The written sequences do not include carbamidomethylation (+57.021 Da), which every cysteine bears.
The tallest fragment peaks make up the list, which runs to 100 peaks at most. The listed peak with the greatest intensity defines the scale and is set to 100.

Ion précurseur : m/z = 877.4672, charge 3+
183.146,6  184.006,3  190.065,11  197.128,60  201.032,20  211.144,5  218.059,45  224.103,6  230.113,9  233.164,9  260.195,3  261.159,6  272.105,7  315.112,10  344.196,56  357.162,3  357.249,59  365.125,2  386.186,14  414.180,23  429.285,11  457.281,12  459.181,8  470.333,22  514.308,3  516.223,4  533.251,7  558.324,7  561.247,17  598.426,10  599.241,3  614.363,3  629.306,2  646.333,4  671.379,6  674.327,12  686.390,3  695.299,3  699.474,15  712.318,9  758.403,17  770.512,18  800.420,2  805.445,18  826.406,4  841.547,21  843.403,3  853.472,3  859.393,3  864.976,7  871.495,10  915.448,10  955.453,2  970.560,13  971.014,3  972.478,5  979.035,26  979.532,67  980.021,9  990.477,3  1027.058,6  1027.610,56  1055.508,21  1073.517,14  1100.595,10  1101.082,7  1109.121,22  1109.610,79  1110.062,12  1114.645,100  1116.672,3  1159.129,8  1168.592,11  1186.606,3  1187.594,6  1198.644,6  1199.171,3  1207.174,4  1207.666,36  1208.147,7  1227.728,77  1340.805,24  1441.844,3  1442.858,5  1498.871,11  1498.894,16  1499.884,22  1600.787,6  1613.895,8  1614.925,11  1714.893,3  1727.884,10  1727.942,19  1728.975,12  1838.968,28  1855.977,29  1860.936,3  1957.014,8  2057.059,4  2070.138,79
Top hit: GCPVFITQNDGTILSGEAATKLPIK
Match confidence: 99%
Modifications: only the fixed ones; Mass error: +0.5 ppm; Explained intensity: 61%; Bonds covered: 20 of 24; Protein: Hydantoinase (SMACR_01476, A0A8S8ZRW5); Observed mass: 2629.380 Da
Assignments:
a2 190.065
internal PV 197.128
internal LP 211.144
b2 218.059
internal TQ 230.113
internal FI-CO 233.164
y2 260.195
internal FI 261.159
b3 315.112
internal PVF 344.196
y3 357.249
a4 386.186
b4 414.180
internal PVFI 457.281
internal TQND 459.181
y4 470.333
y10++ 514.308
a5 533.251
internal PVFIT 558.324
b5 561.247
y5 598.426
y12++ 614.363
a6 646.333
b6 674.327
internal PVFITQ 686.390
y6 699.474
y7 770.512
y8 841.547
y19++ 979.035
y20-NH3++ 1027.058
y10 1027.610
y21-NH3++ 1100.595
y21++ 1109.121
y11 1114.645
y23-NH3++ 1198.644
y23++ 1207.174
y12 1227.728
y13 1340.805
y14 1441.844
y15 1498.894
y16 1613.895
y17 1727.942
y18-NH3 1838.968
y20 2070.138

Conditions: The sample is from Sordaria macrospora. Sample details: strain: R19027 (wild type); genotype: wild type; genome: PRJNA391581; material: mycelium; time: 7 days; medium: BMM liquid medium; method: trypsin digestion, pH 8. enzyme=trypsin.